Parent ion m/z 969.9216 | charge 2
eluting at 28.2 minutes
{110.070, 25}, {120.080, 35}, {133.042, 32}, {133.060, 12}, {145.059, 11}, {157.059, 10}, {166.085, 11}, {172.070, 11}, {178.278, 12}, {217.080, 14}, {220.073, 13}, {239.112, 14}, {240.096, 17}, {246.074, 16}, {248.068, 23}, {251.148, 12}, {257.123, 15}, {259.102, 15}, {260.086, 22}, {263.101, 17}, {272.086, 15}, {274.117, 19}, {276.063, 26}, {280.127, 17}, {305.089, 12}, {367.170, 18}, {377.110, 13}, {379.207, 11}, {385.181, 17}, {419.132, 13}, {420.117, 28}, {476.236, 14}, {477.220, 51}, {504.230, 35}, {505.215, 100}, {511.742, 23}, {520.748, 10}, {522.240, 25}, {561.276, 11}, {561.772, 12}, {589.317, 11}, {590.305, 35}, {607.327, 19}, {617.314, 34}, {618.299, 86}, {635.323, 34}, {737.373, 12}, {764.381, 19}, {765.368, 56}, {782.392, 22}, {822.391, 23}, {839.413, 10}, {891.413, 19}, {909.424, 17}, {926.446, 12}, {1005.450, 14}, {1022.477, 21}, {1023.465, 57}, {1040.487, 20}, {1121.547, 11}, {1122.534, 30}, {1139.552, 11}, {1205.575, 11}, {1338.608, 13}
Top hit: QQQHLFGSNVTDC(cam)SGNF, almost certain
Modifications: carbamidomethylation on C13
Chemical formula: C81H119N25O29S
Calculated monoisotopic mass: 1937.8326 Da
Explained intensity: 81%
Bonds covered: 11 of 16
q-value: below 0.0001
Taxon: Homo sapiens
Observed mass: 1937.829 Da
Specificity: one end was not made by the enzyme
Order not fixed by the main ion series: T11-G15
Fragment ions: 110.070 -> imm. H, 120.080 -> imm. F, 133.042 -> imm. C(cam), 145.059 -> int GS, 166.085 -> y1, 172.070 -> int GN, 217.080 -> int TD, 220.073 -> int C(cam)S-CO, 239.112 -> b2-H2O, 240.096 -> b2-NH3, 248.068 -> int C(cam)S, 251.148 -> int HL, 257.123 -> b2, 259.102 -> int GSN, 263.101 -> y2-NH3, 276.063 -> int DC(cam), 280.127 -> y2, 305.089 -> int C(cam)SG, 367.170 -> b3-H2O, 377.110 -> int TDC(cam), 379.207 -> int QHL, 385.181 -> b3, 419.132 -> int C(cam)SGN, 420.117 -> int DC(cam)SG, 504.230 -> b4-H2O, 505.215 -> b4-NH3, 511.742 -> b9-H2O^2, 520.748 -> b9^2, 522.240 -> b4, 561.276 -> b10-H2O^2, 561.772 -> b10-NH3^2, 607.327 -> a5, 617.314 -> b5-H2O, 618.299 -> b5-NH3, 635.323 -> b5, 764.381 -> b6-H2O, 765.368 -> b6-NH3, 782.392 -> b6, 822.391 -> b7-NH3, 839.413 -> b7, 909.424 -> b8-NH3, 926.446 -> b8, 1022.477 -> b9-H2O, 1023.465 -> b9-NH3, 1040.487 -> b9, 1121.547 -> b10-H2O, 1122.534 -> b10-NH3, 1139.552 -> b10, 1338.608 -> b12-NH3

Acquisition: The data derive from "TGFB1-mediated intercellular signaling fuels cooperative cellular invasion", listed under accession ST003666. Derived from Homo sapiens. Proteolysis: trypsin. Which instrument and fragmentation? Thermo Orbitrap Fusion Lumos Tribrid and HCD.